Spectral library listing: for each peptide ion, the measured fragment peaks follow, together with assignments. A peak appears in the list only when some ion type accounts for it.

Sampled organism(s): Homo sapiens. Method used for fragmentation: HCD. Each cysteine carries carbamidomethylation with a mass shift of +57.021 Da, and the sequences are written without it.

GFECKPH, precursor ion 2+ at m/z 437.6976
110.071   8 = H immonium
120.081   47 = F immonium
156.076   16 = y1
177.102   100 = a2
205.096   22 = b2
235.118   13 = y2-H2O
249.122   3 = internal FE-CO
253.129   41 = y2
277.118   2 = internal FE
289.132   2 = internal CK
290.079   7 = internal EC
326.646   17 = y5-H2O++
335.651   2 = y5++
381.223   6 = y3
409.185   2 = y6++
515.226   1 = internal ECKP
541.253   14 = y4
652.285   13 = y5-H2O
670.295   23 = y5
Assignment confidence: firm, 99%

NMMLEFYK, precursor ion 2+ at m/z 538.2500
129.103   6 = y1-H2O
130.087   5 = y1-NH3
136.076   3 = Y immonium
147.113   9 = y1
217.137   4 = internal ML-CO
218.096   58 = a2
229.064   15 = b2-NH3
235.094   3 = internal MM-CO
243.134   5 = internal LE
245.132   3 = internal ML
246.091   31 = b2
263.088   2 = internal MM
292.165   3 = y2-H2O
310.176   18 = y2
360.104   6 = b3-NH3
374.175   7 = internal MLE
377.132   19 = b3
390.203   7 = internal LEF
457.245   26 = y3
568.277   9 = y4-H2O
586.288   24 = y4
699.372   67 = y5
830.412   100 = y6
961.455   4 = y7
Assignment confidence: firm, 99%